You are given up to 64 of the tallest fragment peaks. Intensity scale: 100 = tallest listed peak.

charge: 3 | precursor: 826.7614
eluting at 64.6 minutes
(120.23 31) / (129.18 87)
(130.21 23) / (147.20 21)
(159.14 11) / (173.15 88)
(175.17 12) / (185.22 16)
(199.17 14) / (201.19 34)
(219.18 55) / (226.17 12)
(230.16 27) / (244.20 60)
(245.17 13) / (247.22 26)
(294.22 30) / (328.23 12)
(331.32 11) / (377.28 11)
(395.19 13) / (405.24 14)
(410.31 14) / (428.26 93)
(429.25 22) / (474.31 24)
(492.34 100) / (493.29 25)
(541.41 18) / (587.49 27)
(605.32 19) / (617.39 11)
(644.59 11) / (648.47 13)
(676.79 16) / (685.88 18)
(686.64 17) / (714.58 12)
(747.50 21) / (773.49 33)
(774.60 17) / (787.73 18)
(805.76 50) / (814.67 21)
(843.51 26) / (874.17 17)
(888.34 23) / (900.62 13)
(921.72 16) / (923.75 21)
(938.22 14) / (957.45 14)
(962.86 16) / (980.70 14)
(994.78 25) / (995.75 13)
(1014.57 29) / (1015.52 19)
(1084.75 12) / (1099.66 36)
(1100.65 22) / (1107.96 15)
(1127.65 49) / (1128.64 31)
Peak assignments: 120.23 imm F; 129.18 y1-H2O; 147.20 y1; 159.14 imm W; 173.15 a2; 201.19 b2; 294.22 y2; 377.28 y3-H2O; 395.19 y3; 474.31 y4-H2O; 492.34 y4; 493.29 y4+i; 605.32 y5; 685.88 b12^2; 714.58 b13^2; 773.49 b6; 774.60 b6+i; 814.67 b15^2; 888.34 b16^2; 957.45 b8; 980.70 y8; 1014.57 b9; 1015.52 b9+i; 1099.66 a10; 1127.65 b10; 1128.64 b10+i
Rank 1: TVTERWPSGIKDGAEFVIPTM(ox)K
Estimated probability: 99%
PTMs: oxidation on M21
Matched intensity: 49%
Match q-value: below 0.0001
Protein match: methylmalonate-semialdehyde dehydrogenase (CoA acylating) (mmsA, I7F8Q0)
Protein positions: 485-506
Protein's organism: Mycolicibacterium smegmatis
Neutral mass: 2477.262 Da
Order not shown by the fragments: T1-V2, T3-W6, P7-S8, K11-D12

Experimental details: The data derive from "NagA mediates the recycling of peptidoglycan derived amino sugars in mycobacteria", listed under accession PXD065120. Species: Mycolicibacterium smegmatis. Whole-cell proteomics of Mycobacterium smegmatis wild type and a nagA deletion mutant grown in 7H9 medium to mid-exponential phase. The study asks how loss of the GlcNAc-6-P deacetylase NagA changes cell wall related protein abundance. The sample: material: whole cells; medium: Middlebrook 7H9; time: mid-exponential phase (OD600 0.8); genotype: wild type. For digestion, trypsin was used. The data come from Orbitrap Fusion. Low-resolution MS/MS; allow 0.5 m/z on fragment masses.